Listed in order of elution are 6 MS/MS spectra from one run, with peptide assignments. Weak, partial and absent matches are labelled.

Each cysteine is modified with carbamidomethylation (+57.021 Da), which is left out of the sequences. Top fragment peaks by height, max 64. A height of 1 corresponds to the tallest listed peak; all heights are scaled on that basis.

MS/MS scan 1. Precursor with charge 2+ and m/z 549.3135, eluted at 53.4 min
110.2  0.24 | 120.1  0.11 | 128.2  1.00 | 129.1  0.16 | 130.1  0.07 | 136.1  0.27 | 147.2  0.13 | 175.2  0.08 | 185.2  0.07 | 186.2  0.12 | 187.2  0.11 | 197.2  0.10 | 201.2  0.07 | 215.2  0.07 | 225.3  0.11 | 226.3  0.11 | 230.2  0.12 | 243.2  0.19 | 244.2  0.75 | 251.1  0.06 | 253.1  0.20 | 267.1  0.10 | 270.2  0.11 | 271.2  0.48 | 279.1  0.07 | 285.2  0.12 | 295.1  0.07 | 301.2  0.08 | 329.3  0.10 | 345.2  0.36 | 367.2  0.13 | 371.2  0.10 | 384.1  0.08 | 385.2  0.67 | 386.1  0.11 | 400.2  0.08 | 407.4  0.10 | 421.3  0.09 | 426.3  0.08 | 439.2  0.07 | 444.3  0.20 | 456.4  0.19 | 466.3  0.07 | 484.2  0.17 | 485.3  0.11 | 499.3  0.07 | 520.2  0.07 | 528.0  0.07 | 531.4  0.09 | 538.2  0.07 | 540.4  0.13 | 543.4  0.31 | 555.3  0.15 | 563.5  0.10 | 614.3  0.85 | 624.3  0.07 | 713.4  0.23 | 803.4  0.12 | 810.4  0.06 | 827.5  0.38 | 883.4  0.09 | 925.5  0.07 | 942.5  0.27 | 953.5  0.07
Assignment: [+42.0106]-LDNVAVVTPK - 0.80; or something else - 0.20
Measured neutral mass: 1096.612 Da
Peak identities: 128.2 = a1, 147.2 = y1, 243.2 = a2, 244.2 = y2, 253.1 = b2-H2O, 271.2 = b2, 345.2 = y3, 367.2 = b3-H2O, 385.2 = b3, 386.1 = b3 13C, 426.3 = y4-H2O, 444.3 = y4, 466.3 = b4-H2O, 484.2 = b4, 538.2 = b5-NH3, 540.4 = precursor-H2O++, 543.4 = y5, 555.3 = b5, 614.3 = y6, 713.4 = y7, 827.5 = y8, 925.5 = y9-NH3, 942.5 = y9

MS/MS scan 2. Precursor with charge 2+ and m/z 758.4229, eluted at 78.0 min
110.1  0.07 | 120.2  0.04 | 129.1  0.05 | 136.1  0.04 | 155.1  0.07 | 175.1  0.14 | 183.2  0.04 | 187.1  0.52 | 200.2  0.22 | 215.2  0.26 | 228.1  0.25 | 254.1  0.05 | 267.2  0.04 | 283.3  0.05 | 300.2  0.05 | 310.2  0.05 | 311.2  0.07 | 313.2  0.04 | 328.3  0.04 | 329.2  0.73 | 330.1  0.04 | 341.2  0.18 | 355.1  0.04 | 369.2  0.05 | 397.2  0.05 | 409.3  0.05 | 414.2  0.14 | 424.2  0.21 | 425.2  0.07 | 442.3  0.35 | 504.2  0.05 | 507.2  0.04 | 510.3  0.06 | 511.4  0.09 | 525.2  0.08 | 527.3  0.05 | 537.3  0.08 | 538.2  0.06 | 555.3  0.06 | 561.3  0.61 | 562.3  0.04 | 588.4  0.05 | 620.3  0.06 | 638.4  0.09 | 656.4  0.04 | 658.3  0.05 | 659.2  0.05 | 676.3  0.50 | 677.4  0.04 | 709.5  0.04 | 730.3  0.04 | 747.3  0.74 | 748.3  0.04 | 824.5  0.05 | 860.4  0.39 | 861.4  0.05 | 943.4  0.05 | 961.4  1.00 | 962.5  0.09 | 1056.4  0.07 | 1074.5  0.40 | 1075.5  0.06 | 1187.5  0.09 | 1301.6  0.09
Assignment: TINLLTLAN[+0.9840]GSIER - 0.98
Chemical formula: C65H114N18O23; Error: +0.5 ppm; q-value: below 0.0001; Measured neutral mass: 1514.831 Da
Peak identities: 175.1 = y1, 187.1 = a2, 215.2 = b2, 311.2 = b3-H2O, 329.2 = b3, 414.2 = a4, 424.2 = b4-H2O, 442.3 = b4, 504.2 = y4, 527.3 = a5, 537.3 = b5-H2O, 555.3 = b5, 561.3 = y5, 562.3 = y5 13C, 638.4 = b6-H2O, 656.4 = b6, 658.3 = y6-H2O, 659.2 = y6-NH3, 676.3 = y6, 677.4 = y6 13C, 730.3 = y7-NH3, 747.3 = y7, 748.3 = y7 13C, 860.4 = y8, 861.4 = y8 13C, 943.4 = y9-H2O, 961.4 = y9, 962.5 = y9 13C, 1074.5 = y10, 1075.5 = y10 13C, 1187.5 = y11, 1301.6 = y12

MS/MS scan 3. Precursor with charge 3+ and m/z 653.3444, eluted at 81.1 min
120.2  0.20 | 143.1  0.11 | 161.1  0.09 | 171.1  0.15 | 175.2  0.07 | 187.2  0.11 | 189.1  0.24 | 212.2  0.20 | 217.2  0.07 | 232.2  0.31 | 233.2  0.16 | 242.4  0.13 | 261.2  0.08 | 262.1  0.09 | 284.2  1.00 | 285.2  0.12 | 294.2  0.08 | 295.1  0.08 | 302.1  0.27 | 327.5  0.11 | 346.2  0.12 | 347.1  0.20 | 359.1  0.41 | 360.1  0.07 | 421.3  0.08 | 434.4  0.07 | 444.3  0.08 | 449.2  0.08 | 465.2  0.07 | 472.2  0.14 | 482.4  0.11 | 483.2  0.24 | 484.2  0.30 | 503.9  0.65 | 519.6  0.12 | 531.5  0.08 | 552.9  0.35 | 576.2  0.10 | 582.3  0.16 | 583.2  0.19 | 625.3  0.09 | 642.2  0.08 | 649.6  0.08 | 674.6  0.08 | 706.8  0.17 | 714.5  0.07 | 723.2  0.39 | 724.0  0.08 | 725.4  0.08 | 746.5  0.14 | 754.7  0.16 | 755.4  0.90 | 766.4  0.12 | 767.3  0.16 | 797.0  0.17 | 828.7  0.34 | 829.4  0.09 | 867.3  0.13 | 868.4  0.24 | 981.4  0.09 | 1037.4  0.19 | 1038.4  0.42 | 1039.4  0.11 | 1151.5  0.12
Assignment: STIFPNM[+15.9949]IGLTIAVHN[+0.9840]GR - 0.90
Chemical formula: C86H140N24O26S; Error: +1.1 ppm; Measured neutral mass: 1957.011 Da
Peak identities: 120.2 = immonium F, 161.1 = a2, 171.1 = b2-H2O, 175.2 = y1, 189.1 = b2, 232.2 = y2, 284.2 = b3-H2O, 302.1 = b3, 347.1 = y3, 421.3 = a4, 449.2 = b4, 482.4 = y9-H2O++, 484.2 = y4, 503.9 = y14+++, 552.9 = y15+++, 576.2 = y11++, 583.2 = y5, 642.2 = b6-H2O, 706.8 = y13++, 746.5 = y14-H2O++, 755.4 = y14++, 767.3 = y7, 828.7 = y15++, 868.4 = y8, 981.4 = y9, 1038.4 = y10, 1039.4 = y10 13C, 1151.5 = y11

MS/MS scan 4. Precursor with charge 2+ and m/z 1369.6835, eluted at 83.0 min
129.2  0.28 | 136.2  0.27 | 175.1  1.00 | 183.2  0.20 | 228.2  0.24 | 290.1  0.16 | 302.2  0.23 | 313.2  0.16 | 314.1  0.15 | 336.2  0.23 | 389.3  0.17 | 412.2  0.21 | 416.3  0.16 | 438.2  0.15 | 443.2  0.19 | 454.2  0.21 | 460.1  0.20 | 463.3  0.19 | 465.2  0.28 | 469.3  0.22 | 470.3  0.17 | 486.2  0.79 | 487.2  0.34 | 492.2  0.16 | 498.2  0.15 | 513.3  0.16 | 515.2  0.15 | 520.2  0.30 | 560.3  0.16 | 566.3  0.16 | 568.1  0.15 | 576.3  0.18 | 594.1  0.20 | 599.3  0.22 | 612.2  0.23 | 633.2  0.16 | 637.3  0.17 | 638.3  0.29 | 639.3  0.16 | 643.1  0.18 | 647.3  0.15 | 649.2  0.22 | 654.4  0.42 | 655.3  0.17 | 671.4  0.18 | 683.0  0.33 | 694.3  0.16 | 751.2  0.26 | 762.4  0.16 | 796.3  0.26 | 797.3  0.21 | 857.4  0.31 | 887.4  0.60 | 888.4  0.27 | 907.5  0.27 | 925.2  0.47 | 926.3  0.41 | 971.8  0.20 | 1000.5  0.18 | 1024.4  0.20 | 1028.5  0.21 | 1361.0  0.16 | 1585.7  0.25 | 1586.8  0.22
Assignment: YGDEFALEVKPCLSQIGSGSLPVDR with an M+1 precursor - 0.99
Chemical formula: C120H189N31O40S; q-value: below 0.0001; Measured neutral mass: 2737.352 Da (M+1 peak)
Peak identities: 175.1 = y1, 290.1 = y2, 336.2 = b3, 389.3 = y3, 465.2 = b4, 469.3 = y4-NH3, 486.2 = y4, 487.2 = y4 13C, 594.1 = b5-H2O, 599.3 = y5, 612.2 = b5, 683.0 = b6, 796.3 = b7, 857.4 = y16++, 887.4 = y9, 888.4 = y9 13C, 907.5 = b8-H2O or y17++, 925.2 = b8, 971.8 = y18++, 1000.5 = y10, 1024.4 = b9, 1585.7 = y15, 1586.8 = y15 13C

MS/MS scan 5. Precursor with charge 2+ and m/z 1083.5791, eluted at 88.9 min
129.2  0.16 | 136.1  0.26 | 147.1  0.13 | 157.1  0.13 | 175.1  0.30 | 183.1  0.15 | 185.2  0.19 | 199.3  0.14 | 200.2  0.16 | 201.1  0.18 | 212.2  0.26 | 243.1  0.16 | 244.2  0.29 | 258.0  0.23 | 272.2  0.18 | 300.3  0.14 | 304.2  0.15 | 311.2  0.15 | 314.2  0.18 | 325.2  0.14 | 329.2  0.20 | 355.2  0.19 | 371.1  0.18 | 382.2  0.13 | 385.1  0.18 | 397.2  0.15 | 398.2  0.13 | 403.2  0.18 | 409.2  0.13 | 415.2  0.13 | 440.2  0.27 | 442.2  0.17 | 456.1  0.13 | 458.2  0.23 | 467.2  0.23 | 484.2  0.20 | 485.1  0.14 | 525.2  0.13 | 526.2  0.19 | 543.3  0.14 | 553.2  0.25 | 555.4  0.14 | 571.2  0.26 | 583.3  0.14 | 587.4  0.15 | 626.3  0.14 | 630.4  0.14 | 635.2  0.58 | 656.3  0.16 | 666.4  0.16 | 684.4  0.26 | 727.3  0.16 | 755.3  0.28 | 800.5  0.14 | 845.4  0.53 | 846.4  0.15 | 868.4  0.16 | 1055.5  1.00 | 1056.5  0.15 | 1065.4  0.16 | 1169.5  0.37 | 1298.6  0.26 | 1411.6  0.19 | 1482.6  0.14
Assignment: EAQQ[+0.9840]LLALENPLPLPAYER - 0.98
Chemical formula: C98H156N24O31; Error: +3.1 ppm; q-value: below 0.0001; Measured neutral mass: 2165.144 Da
Peak identities: 136.1 = immonium Y, 157.1 = y1-H2O, 175.1 = y1, 183.1 = b2-H2O, 201.1 = b2, 304.2 = y2, 329.2 = b3, 440.2 = b4-H2O, 458.2 = b4, 467.2 = y3, 553.2 = b5-H2O, 571.2 = b5, 635.2 = y5, 656.3 = a6, 666.4 = b6-H2O, 684.4 = b6, 727.3 = a7, 755.3 = b7, 845.4 = y7, 846.4 = y7 13C, 868.4 = b8, 1055.5 = y9, 1056.5 = y9 13C, 1169.5 = y10, 1298.6 = y11, 1411.6 = y12

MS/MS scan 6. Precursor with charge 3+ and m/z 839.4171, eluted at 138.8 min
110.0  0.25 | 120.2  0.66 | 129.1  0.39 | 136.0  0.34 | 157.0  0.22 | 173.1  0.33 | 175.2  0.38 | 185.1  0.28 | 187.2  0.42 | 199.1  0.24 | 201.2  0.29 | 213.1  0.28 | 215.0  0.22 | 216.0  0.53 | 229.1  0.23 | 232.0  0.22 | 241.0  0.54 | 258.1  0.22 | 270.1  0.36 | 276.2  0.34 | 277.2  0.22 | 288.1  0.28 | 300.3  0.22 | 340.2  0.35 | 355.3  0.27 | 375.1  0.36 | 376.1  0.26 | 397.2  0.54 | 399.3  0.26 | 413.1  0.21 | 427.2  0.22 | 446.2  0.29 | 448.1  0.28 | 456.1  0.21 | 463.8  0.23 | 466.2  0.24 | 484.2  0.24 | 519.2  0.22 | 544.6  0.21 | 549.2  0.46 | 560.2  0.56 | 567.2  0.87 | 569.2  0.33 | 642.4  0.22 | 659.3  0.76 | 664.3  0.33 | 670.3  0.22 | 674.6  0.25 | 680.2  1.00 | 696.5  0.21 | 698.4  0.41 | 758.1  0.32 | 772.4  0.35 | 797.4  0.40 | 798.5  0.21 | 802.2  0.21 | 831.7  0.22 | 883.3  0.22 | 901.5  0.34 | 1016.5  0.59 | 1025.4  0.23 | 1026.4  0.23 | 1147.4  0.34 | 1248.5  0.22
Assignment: QVKAANPQAKYFCDPVMGHPEK with an M+1 precursor - 0.30; or Q[+0.9840]VKAANPQAKYFCDPVMGHPEK - 0.05; or something else - 0.65
The extra dalton could be deamidation or an isotope peak.
Measured neutral mass: 2515.229 Da (M+1 peak)
Peak identities for the first candidate: 110.0 = immonium H, 120.2 = immonium F, 129.1 = y1-H2O, 136.0 = immonium Y, 187.2 = y3++, 258.1 = y2-H2O, 276.2 = y2, 355.3 = b7++ or y3-H2O, 399.3 = y7++ or a4, 427.2 = b4, 567.2 = y5, 659.3 = y11++, 698.4 = y6, 797.4 = y7, 798.5 = y7 13C

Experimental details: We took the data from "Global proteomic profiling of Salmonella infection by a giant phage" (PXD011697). Sampled organism(s): Salmonella phage SPN3US. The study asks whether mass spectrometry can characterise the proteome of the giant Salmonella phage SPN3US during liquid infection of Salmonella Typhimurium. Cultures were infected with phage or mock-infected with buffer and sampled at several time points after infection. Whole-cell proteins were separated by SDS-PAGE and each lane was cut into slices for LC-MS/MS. Conditions of this sample: material: cells; medium: M9CA medium with glucose. Proteolysis was carried out with trypsin. The peptides were measured on Orbitrap Fusion Lumos. The fragment scans are low resolution (about ±0.5 m/z).